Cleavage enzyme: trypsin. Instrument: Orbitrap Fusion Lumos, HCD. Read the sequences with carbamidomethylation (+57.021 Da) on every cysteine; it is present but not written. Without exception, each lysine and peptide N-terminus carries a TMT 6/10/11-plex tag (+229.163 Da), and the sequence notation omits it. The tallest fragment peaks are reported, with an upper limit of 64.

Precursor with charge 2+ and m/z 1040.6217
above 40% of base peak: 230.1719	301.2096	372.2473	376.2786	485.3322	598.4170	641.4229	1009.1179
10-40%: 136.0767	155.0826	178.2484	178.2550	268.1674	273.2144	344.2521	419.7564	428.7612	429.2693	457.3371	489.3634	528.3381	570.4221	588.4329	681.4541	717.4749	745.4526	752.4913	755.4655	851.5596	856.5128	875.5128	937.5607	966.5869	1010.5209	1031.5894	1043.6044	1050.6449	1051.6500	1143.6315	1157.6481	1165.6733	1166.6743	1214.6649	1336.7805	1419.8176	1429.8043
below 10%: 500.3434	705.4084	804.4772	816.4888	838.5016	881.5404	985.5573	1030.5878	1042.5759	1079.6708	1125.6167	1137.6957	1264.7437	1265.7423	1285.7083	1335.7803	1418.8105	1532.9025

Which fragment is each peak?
{"136.0767": "immonium Y", "230.1719": "intact tag", "273.2144": "a1", "301.2096": "b1", "344.2521": "a2", "372.2473": "b2", "376.2786": "y1", "457.3371": "a3", "485.3322": "b3", "489.3634": "y2", "570.4221": "y3-H2O", "588.4329": "y3", "598.4170": "b4", "681.4541": "b5-CH4SO", "717.4749": "y4", "745.4526": "b5", "752.4913": "b6-CH4SO", "816.4888": "b6", "851.5596": "b7-CH4SO", "937.5607": "y6", "966.5869": "b8-CH4SO", "1030.5878": "b8", "1031.5894": "b8 13C", "1050.6449": "y7", "1051.6500": "y7 13C", "1079.6708": "b9-CH4SO", "1165.6733": "y8", "1264.7437": "y9", "1265.7423": "y9 13C", "1335.7803": "y10", "1336.7805": "y10 13C", "1418.8105": "y11-CH4SO"}

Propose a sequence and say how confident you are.
AALLM(+15.99)AVDLGYEVIK (99%)